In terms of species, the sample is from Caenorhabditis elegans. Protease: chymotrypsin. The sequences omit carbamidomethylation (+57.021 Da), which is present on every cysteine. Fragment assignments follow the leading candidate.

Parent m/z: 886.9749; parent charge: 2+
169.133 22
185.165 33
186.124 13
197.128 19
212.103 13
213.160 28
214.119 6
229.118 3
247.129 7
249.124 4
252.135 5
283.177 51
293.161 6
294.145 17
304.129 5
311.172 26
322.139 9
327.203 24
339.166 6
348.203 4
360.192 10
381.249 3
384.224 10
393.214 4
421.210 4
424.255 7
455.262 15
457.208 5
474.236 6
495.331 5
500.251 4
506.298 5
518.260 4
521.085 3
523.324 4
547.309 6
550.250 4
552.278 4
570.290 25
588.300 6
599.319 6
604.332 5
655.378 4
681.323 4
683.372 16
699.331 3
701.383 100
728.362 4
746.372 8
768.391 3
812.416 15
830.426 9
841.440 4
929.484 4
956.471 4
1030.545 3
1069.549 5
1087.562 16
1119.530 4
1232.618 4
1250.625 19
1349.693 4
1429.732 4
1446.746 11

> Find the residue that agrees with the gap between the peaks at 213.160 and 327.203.
A gap of 114.043 fits asparagine (N), residue mass 114.043.

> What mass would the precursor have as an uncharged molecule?
Subtract 1.00728 from the m/z and multiply the result by 2: 1771.935 Da.

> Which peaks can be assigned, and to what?
y(2) (247.129), y(5) (547.309), y(6) (604.332), y(7) (701.383), y(8) (830.426), y(10) (1030.545), y(11) (1087.562), y(12) (1250.625), y(13) (1349.693), y(14) (1446.746), b(2) (213.160), b(3) (327.203), b(4) (424.255), b(5) (523.324), y(2)-H2O (229.118), y(7)-H2O (683.372), y(8)-H2O (812.416), y(11)-H2O (1069.549), y(12)-H2O (1232.618), y(14)-NH3 (1429.732), b(5)-NH3 (506.298), a(2) (185.165), a(5) (495.331), PV-CO internal (169.133), GK internal (186.124), PV internal (197.128), NP internal (212.103), VN internal (214.119), PGK internal (283.177), YGT-H2O internal (304.129), VNP internal (311.172), YGT internal (322.139), PVY internal (360.192), PGKT internal (384.224), VYGT internal (421.210), PGKTA internal (455.262), NPVY internal (474.236), PVYGT internal (518.260), PGKTAD internal (570.290)

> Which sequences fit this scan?
LVNPVYGTVEPGKTADL
Reliability: confident, 99%

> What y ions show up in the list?
y2, y5, y6, y7, y8, y10, y11, y12, y13 and y14.